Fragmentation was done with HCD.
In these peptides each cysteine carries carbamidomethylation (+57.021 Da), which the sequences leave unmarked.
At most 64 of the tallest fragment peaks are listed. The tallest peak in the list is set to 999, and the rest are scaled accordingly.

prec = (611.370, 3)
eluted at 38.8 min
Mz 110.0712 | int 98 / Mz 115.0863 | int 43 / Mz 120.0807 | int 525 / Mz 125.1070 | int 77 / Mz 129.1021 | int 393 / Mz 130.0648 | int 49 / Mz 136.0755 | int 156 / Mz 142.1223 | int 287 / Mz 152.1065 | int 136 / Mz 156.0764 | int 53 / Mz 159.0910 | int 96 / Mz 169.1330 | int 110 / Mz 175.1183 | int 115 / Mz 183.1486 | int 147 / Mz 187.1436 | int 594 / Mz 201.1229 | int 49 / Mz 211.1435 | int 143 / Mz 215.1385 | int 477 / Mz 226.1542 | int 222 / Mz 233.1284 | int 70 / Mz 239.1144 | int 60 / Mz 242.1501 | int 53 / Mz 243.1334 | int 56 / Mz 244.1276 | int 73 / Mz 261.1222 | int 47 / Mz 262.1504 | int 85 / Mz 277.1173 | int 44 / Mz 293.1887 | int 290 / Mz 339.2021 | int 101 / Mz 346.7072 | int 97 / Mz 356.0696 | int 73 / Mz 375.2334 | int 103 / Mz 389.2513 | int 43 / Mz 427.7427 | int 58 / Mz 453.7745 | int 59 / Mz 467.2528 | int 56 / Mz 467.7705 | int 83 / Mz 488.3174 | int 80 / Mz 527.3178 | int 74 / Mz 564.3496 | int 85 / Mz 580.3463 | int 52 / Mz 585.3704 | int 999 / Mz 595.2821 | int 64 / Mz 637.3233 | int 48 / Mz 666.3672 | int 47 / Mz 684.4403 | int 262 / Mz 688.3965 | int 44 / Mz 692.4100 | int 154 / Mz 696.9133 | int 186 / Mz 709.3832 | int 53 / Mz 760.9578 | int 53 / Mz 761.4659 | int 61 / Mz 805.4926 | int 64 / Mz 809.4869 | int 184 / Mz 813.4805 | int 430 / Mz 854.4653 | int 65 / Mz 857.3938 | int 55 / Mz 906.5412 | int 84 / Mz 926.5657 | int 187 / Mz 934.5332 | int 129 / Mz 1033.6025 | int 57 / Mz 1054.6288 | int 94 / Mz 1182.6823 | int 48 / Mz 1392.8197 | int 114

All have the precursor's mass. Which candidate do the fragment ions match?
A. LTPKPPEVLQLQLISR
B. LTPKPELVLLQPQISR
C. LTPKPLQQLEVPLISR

C, i.e. LTPKPLQQLEVPLISR. Ion matches (b and y): 9 for A, 9 for B and 18 for C.

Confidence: 99%
Identified fragments: y1 175.1183; PL-CO internal 183.1486; a2 187.1436; IS internal 201.1229; PL internal 211.1435; b2 215.1385; PK internal 226.1542; LQ internal 242.1501; LE internal 243.1334; y2 262.1504; y5²⁺ 293.1887; PLQ internal 339.2021; y3 375.2334; b8²⁺ 453.7745; y4 488.3174; PKPLQ internal 564.3496; PLQQL internal 580.3463; y5 585.3704; y6 684.4403; y12-NH3²⁺ 688.3965; PKPLQQ internal 692.4100; y12²⁺ 696.9133; PLQQLE internal 709.3832; y13²⁺ 760.9578; y13²⁺ M+1 761.4659; y14²⁺ 809.4869; y7 813.4805; b8 906.5412; y8 926.5657; y9 1054.6288; y10 1182.6823; y12 1392.8197